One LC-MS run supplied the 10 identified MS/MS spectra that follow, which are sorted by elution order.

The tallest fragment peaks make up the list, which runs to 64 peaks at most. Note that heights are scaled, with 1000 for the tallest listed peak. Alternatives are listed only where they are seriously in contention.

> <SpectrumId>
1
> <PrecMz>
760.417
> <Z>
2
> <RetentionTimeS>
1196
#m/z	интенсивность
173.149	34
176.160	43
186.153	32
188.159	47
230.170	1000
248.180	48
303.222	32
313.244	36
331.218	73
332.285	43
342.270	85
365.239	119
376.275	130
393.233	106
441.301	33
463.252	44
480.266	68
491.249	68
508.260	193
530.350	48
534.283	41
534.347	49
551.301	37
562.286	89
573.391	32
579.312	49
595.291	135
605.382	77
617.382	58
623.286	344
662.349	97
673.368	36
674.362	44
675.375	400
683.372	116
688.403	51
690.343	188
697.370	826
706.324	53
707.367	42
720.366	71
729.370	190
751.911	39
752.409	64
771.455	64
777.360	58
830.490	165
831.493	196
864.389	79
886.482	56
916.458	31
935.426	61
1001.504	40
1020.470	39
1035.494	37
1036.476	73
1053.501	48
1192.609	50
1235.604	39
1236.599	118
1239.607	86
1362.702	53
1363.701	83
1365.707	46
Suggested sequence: (+229.16)-TC(+57.02)AQPQAGTK(+229.16) (high, 90%)
Assignments:
* 230.170 = cleaved tag
* 303.222 = a1
* 331.218 = b1
* 376.275 = y1
* 463.252 = a2
* 491.249 = b2
* 534.347 = y3
* 562.286 = b3
* 605.382 = y4
* 662.349 = a4
* 690.343 = b4
* 751.911 = prec-NH3²⁺
* 752.409 = prec-NH3²⁺+i
* 830.490 = y6

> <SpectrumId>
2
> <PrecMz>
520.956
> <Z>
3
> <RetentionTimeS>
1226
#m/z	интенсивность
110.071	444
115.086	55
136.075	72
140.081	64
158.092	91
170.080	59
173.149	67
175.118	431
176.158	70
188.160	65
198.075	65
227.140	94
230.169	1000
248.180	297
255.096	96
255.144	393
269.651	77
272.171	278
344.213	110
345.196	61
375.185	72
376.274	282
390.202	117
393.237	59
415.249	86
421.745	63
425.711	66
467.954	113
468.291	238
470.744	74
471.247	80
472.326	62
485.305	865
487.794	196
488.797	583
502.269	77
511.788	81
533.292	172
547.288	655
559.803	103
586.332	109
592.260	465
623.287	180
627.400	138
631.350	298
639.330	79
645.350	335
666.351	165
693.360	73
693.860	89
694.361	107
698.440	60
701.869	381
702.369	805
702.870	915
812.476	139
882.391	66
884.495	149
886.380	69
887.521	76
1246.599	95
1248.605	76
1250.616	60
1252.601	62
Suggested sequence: (+229.16)-C(+57.02)SDGSK(+229.16)PVPR (high, 95%)
Assignments:
* 158.092 = y1-NH3
* 175.118 = y1
* 230.169 = cleaved tag
* 255.144 = y2-NH3
* 272.171 = y2
* 390.202 = b1
* 468.291 = y4
* 485.305 = y7²⁺
* 547.288 = b6²⁺
* 586.332 = y9²⁺
* 592.260 = b3
* 645.350 = b8²⁺

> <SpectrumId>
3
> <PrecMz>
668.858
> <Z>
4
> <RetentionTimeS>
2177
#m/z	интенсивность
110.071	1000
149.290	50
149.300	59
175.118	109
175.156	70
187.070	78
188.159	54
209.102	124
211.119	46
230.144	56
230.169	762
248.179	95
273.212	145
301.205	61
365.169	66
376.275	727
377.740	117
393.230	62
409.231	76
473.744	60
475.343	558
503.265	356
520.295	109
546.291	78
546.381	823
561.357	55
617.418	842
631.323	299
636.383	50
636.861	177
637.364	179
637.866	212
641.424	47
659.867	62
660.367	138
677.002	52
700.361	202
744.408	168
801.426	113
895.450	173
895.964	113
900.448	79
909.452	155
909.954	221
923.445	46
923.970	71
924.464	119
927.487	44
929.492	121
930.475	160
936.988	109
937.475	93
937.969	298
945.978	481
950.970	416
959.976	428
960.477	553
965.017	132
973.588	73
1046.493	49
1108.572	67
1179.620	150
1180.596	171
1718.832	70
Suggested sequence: (+229.16)-ASDQLGEQQGRPFSSTHAAVK(+229.16) (very high, 99%)
Assignments:
* 110.071 = H immonium
* 187.070 = GE internal
* 209.102 = HA internal
* 230.169 = cleaved tag
* 273.212 = a1
* 301.205 = b1
* 376.275 = y1
* 377.740 = y5²⁺
* 475.343 = y2
* 503.265 = b3
* 546.381 = y3
* 617.418 = y4
* 631.323 = b4
* 637.364 = y10²⁺
* 637.866 = y10²⁺+i
* 700.361 = b11²⁺
* 744.408 = b5
* 801.426 = b6
* 900.448 = b15-H2O²⁺
* 909.452 = b15²⁺
* 909.954 = b15²⁺+i
* 927.487 = y15-H2O²⁺
* 930.475 = b7
* 950.970 = b16-H2O²⁺
* 959.976 = b16²⁺
* 960.477 = b16²⁺+i
* 965.017 = y16²⁺

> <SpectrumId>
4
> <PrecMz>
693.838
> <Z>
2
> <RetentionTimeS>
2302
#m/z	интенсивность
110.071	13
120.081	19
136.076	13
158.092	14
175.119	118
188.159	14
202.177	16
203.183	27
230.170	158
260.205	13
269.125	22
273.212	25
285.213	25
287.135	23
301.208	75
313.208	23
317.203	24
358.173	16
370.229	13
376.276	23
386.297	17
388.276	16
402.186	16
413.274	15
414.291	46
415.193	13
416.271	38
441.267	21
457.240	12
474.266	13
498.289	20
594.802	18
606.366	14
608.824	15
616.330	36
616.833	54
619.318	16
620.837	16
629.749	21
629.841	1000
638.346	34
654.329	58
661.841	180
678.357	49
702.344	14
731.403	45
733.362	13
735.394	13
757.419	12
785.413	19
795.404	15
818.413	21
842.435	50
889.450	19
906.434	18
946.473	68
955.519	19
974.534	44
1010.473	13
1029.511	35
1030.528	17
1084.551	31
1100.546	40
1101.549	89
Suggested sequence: (+229.16)-M(+15.99)GAGM(+15.99)GFGLER (high, 90%)
Assignments:
* 120.081 = F immonium
* 158.092 = y1-NH3
* 175.119 = y1
* 230.170 = cleaved tag
* 287.135 = y2-NH3
* 370.229 = b2-CH4SO
* 441.267 = b3-CH4SO
* 457.240 = y4-NH3
* 474.266 = y4
* 498.289 = b4-CH4SO
* 661.841 = prec-CH4SO²⁺
* 678.357 = y6
* 702.344 = b6-CH4SO
* 818.413 = y8-CH4SO
* 889.450 = y9-CH4SO
* 906.434 = b8-CH4SO
* 946.473 = y10-CH4SO
* 1010.473 = y10

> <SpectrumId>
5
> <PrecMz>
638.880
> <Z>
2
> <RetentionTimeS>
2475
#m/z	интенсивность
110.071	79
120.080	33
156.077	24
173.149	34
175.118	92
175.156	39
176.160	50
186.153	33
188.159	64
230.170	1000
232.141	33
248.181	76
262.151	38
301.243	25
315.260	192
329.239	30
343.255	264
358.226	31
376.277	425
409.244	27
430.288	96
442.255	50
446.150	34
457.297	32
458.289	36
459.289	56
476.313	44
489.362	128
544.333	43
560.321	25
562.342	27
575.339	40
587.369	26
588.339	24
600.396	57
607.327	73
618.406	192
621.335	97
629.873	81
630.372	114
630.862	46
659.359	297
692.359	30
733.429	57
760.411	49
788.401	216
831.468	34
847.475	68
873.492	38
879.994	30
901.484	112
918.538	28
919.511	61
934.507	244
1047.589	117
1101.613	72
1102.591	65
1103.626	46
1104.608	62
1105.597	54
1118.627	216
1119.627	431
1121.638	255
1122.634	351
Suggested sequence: (+229.16)-LSNDEIK(+229.16) (very high, 99%)
Assignments:
* 230.170 = cleaved tag
* 315.260 = a1
* 343.255 = b1
* 376.277 = y1
* 430.288 = b2
* 446.150 = SNDE internal
* 489.362 = y2
* 544.333 = b3
* 600.396 = y3-H2O
* 618.406 = y3
* 629.873 = prec-H2O²⁺
* 630.372 = prec-NH3²⁺
* 659.359 = b4
* 733.429 = y4
* 760.411 = a5
* 788.401 = b5
* 847.475 = y5
* 873.492 = a6
* 901.484 = b6
* 934.507 = y6

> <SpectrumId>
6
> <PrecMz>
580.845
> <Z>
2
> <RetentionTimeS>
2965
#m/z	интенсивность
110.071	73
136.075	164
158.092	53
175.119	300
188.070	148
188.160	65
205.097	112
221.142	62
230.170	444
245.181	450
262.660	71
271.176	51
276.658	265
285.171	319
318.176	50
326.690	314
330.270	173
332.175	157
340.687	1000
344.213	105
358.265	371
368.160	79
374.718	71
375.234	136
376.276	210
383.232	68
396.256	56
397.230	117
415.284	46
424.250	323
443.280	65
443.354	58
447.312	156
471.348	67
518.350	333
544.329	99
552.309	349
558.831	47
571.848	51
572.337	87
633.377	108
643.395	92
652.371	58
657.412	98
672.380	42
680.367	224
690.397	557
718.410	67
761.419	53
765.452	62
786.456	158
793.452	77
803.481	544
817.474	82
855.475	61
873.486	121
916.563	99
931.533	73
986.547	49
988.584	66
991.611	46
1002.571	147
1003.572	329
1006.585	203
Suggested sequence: (+229.16)-NVTLESLR (high, 90%)
Assignments:
* 158.092 = y1-NH3
* 175.119 = y1
* 230.170 = cleaved tag
* 271.176 = y2-NH3
* 344.213 = b1
* 375.234 = y3
* 415.284 = a2
* 443.280 = b2
* 544.329 = b3
* 572.337 = prec-NH3²⁺
* 657.412 = b4
* 718.410 = y6
* 786.456 = b5
* 817.474 = y7
* 855.475 = b6-H2O
* 873.486 = b6

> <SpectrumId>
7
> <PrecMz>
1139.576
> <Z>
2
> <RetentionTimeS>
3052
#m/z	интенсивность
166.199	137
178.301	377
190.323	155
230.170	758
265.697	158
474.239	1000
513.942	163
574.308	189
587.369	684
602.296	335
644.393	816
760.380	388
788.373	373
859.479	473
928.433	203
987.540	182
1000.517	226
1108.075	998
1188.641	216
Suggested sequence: (+229.16)-EDQWM(+15.99)GVTVQSQGPGGK(+229.16) (high, 90%)
Assignments:
* 230.170 = cleaved tag
* 474.239 = b2
* 587.369 = y4
* 602.296 = b3
* 644.393 = y5
* 760.380 = a4
* 788.373 = b4
* 859.479 = y7
* 928.433 = b6-CH4SO
* 987.540 = y8

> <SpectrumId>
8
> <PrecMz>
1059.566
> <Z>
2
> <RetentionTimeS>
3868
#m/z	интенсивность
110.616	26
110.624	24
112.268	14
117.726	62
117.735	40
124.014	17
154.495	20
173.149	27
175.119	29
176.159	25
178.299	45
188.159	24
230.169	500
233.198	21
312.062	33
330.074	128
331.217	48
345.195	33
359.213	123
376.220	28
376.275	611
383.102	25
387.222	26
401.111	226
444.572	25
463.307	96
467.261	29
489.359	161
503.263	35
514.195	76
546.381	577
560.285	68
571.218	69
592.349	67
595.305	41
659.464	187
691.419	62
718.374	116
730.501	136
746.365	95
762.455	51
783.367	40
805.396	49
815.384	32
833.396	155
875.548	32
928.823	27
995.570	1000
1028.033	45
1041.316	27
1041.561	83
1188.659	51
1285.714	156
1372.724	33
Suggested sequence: (+229.16)-EGSGWSPPESLAVESK(+229.16) (high, 90%)
Assignments:
* 230.169 = cleaved tag
* 331.217 = a1
* 359.213 = b1
* 376.275 = y1
* 463.307 = y2
* 503.263 = b3
* 560.285 = b4
* 592.349 = y3
* 595.305 = PPESLA internal
* 691.419 = y4
* 718.374 = a5
* 746.365 = b5
* 762.455 = y5
* 815.384 = b6-H2O
* 833.396 = b6
* 875.548 = y6
* 1188.659 = y9
* 1285.714 = y10

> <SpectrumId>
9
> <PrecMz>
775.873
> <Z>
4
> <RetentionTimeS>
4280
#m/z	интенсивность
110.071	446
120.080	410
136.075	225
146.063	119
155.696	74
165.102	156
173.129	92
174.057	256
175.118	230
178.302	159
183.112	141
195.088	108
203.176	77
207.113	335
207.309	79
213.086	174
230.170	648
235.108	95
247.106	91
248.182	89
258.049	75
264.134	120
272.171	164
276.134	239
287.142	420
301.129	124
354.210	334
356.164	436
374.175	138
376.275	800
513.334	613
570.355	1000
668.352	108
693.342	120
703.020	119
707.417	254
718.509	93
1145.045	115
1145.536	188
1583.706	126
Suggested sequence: (+42.01)-MLSFQYPDVYRDETSVQEYHGHK(+229.16) (high, 90%)
Assignments:
* 110.071 = H immonium
* 120.080 = F immonium
* 136.075 = Y immonium
* 146.063 = a1
* 174.057 = b1
* 195.088 = HG internal
* 207.113 = SF-CO internal
* 213.086 = PD internal
* 230.170 = cleaved tag
* 235.108 = SF internal
* 276.134 = FQ internal
* 287.142 = b2
* 301.129 = YH internal
* 354.210 = y4²⁺
* 356.164 = b3-H2O
* 374.175 = b3
* 376.275 = y1
* 513.334 = y2
* 570.355 = y3
* 707.417 = y4

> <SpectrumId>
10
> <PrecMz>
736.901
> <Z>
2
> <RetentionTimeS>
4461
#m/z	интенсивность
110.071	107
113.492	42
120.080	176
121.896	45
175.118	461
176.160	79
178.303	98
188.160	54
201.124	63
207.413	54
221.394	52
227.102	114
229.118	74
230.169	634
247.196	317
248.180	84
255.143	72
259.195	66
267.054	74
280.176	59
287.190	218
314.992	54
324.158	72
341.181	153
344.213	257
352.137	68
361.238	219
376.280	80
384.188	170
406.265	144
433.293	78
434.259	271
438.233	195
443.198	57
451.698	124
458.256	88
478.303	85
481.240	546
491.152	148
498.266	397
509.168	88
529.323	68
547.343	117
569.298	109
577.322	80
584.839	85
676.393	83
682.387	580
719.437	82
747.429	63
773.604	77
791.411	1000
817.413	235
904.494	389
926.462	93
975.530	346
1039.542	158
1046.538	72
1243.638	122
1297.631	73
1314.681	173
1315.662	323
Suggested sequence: (+229.16)-GFLEDLAPPER (very high, 99%)
Assignments:
* 120.080 = F immonium
* 175.118 = y1
* 201.124 = DL-CO internal
* 227.102 = PE internal
* 229.118 = DL internal
* 230.169 = cleaved tag
* 259.195 = a1
* 287.190 = b1
* 384.188 = y3-NH3
* 406.265 = a2
* 434.259 = b2
* 481.240 = y4-NH3
* 498.266 = y4
* 547.343 = b3
* 569.298 = y5
* 682.387 = y6
* 791.411 = b5
* 904.494 = b6
* 926.462 = y8
* 975.530 = b7
* 1039.542 = y9

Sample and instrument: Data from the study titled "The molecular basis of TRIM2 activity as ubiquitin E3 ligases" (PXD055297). The study covers Homo sapiens and Mus musculus. Sample conditions: method: TMT isobaric labelling, high pH reversed-phase fractionation, nanoLC-MS/MS DDA; fraction: fraction 10. The sample was digested using trypsin. Fragmentation | HCD.